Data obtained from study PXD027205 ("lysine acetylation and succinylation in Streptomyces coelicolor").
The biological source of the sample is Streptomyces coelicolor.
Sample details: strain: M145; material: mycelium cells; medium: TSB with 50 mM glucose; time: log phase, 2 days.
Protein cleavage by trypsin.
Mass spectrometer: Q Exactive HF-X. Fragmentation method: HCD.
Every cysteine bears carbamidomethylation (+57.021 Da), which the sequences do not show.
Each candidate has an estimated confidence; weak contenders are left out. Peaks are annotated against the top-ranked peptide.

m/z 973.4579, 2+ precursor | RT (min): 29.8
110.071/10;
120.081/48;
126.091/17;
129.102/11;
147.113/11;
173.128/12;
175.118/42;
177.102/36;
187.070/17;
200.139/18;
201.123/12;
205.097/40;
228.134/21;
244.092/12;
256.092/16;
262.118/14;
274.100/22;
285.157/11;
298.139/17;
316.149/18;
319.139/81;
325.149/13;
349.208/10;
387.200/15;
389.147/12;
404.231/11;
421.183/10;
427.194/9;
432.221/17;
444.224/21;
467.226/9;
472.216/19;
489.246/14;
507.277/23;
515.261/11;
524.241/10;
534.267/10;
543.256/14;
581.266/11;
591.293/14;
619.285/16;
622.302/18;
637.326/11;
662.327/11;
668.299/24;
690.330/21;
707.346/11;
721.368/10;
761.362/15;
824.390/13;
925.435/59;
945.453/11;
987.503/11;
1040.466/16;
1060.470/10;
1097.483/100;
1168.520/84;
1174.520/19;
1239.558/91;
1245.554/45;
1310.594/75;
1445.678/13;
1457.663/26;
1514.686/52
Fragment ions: y1 at 175.118, y3 at 467.226, y4 at 581.266, y5 at 668.299, y6 at 824.390, y7 at 925.435, y8 at 1040.466, y9 at 1097.483, y10 at 1168.520, y11 at 1239.558, y12 at 1310.594, y13 at 1457.663, y14 at 1514.686, b2 at 205.097, b3 at 319.139, b4 at 432.221, b5 at 489.246, b7 at 707.346, b5-NH3 at 472.216, b6-NH3 at 619.285, b7-NH3 at 690.330, b8-NH3 at 761.362, a2 at 177.102, a4 at 404.231, internal NL-CO at 200.139, internal NL at 228.134, internal AGD at 244.092, internal FN at 262.118, internal NLG at 285.157, imm F at 120.081
Candidate: GFNLGFAAAGDTK(+27.99)SNYER
Conf.: high, 90%
Lower-ranked matches: -
Precursor error: +2.4 ppm
Explained intensity: 67%
Protein: Clp-family ATP-binding protease (SCO3373, Q9S6T8)
Position in protein: 672-689
Order taken from the database: G1-F2, Y16-E17